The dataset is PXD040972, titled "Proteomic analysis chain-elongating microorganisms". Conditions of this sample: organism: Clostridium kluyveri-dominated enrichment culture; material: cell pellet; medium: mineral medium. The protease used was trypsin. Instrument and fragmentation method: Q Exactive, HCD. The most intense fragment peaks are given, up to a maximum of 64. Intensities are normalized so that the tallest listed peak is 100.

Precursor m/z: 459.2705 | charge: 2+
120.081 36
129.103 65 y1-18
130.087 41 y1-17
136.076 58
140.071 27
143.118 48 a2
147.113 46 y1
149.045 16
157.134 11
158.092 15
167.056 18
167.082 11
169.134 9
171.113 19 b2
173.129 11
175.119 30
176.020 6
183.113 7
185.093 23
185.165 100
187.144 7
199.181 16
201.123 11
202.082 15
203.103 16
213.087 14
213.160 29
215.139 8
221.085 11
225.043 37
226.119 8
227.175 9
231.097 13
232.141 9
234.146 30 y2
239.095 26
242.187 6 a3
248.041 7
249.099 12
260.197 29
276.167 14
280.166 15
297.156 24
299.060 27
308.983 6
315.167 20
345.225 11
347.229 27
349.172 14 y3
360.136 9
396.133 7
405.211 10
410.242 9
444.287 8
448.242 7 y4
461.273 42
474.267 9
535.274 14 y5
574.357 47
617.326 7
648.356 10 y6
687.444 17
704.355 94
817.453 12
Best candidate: GIVISVN[Deamidated]SK [0.99]
Elemental formula: C40H72N10O14; Precursor mass error: +3.8 ppm; Intensity explained: 22%; Backbone bonds with an ion: 7 of 8; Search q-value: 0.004; Neutral mass: 916.526 Da